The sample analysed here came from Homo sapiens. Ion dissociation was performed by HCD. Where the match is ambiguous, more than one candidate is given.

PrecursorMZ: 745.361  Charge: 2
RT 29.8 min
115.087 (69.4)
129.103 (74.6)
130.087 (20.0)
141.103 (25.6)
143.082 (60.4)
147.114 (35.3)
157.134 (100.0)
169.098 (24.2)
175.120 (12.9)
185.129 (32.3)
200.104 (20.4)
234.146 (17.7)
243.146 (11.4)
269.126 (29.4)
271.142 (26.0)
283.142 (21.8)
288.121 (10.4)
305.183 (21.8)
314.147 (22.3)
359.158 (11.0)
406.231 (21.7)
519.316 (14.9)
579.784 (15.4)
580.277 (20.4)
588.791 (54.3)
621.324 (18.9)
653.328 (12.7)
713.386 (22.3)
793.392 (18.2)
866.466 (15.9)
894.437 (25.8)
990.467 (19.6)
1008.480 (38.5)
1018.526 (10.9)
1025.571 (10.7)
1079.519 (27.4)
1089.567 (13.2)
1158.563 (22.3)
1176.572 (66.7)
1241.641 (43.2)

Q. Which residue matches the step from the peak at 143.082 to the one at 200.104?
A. Gap 57.022: glycine (G), residue mass 57.021.

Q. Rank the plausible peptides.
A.
1) [Carbamyl]-VGNPANTNC[Carbamidomethyl]LTASK: high

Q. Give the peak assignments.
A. y1 147.114, y2 234.146, y3 305.183, y4 406.231, y5 519.316, y7 793.392, y8 894.437, y9 1008.480, y10 1079.519, y11 1176.572, y11²⁺ 588.791, b1 143.082, b2 200.104, b3 314.147, y1-H2O 129.103, y1-NH3 130.087, y9-H2O 990.467, y11-H2O 1158.563, y11-H2O²⁺ 579.784, y11-NH3²⁺ 580.277, a1 115.087, PA-CO internal 141.103, PA internal 169.098, GNP internal 269.126, NPA internal 283.142